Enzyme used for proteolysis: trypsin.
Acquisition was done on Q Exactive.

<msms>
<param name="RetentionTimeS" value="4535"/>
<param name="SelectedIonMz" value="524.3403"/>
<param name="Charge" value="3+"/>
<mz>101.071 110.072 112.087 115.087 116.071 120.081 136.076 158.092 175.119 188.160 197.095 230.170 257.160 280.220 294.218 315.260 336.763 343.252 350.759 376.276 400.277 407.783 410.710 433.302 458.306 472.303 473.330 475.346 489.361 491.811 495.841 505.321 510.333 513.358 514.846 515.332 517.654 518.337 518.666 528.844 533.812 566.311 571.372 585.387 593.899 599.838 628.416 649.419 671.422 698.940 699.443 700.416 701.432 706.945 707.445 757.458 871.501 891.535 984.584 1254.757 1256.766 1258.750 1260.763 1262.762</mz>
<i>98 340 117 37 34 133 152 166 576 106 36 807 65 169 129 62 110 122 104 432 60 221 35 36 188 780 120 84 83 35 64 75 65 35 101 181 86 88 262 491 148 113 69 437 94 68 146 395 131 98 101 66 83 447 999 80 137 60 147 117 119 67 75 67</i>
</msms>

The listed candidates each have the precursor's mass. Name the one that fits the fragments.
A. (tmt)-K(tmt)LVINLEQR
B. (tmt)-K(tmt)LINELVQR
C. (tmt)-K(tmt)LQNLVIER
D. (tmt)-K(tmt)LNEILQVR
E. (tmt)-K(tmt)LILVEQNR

Answer: D, (tmt)-K(tmt)LNEILQVR.

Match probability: 99%
Fragment matches: 101.071: immonium Q; 112.087: immonium R-NH3; 158.092: y1-NH3; 175.119: y1; 230.170: cleaved tag; 257.160: y2-NH3; 294.218: b1++; 350.759: b2++; 407.783: b3++; 472.303: b4++; 515.332: y4; 518.337: prec-H2O+++; 518.666: prec-NH3+++; 528.844: b5++; 585.387: b6++; 628.416: y5; 649.419: b7++; 757.458: y6; 871.501: y7; 984.584: y8